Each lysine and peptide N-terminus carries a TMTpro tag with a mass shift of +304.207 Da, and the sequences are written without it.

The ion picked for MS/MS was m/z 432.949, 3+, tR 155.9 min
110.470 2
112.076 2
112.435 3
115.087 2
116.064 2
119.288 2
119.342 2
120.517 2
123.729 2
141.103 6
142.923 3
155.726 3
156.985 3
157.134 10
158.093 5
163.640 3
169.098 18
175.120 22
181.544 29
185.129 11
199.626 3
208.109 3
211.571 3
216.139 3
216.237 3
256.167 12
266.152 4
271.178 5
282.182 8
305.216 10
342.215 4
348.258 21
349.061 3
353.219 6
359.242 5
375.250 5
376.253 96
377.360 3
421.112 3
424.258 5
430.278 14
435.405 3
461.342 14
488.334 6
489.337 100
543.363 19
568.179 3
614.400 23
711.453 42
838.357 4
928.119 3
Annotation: 141.103 = PA-CO internal; 157.134 = AL-CO internal; 158.093 = y1-NH3; 169.098 = PA internal; 175.120 = y1; 185.129 = AL internal; 256.167 = ALA internal; 266.152 = PPA internal; 271.178 = y2-NH3; 282.182 = PAL internal; 305.216 = cleaved tag; 342.215 = y3-NH3; 348.258 = a1; 353.219 = PALA internal; 359.242 = y3; 376.253 = b1; 424.258 = PALAA internal; 430.278 = y4; 461.342 = a2; 489.337 = b2; 543.363 = y5; 614.400 = y6; 711.453 = y7
Putative peptide: ALPPALAALR
Assignment confidence: confident
Elemental formula: C54[13C]7H106N14[15N]2O14
Monoisotopic mass: 1295.8250 Da
Cleavages seen: 8 of 9
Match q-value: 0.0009
Protein: Geranylgeranyl transferase type-2 subunit alpha (Rabggta, Q9JHK4)
Species: Mus musculus
Observed mass: 1295.825 Da

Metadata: Sample: Mus musculus. The study asks whether chronic fluoxetine treatment in young adulthood changes the synaptic proteome of the cerebral cortex in the Ts65Dn Down syndrome mouse model compared with euploid littermates. Male trisomic and euploid mice received fluoxetine or water from 28 to 88 days of age (4 per group), and synaptic fractions were compared by multiplexed quantitative proteomics. Conditions of this sample: strain: Ts65Dn x B6C3F1 offspring; material: cerebral cortex synaptic fraction; extract: Triton-insoluble synaptic fraction. enzyme=trypsin. The measurements were made on Orbitrap Fusion.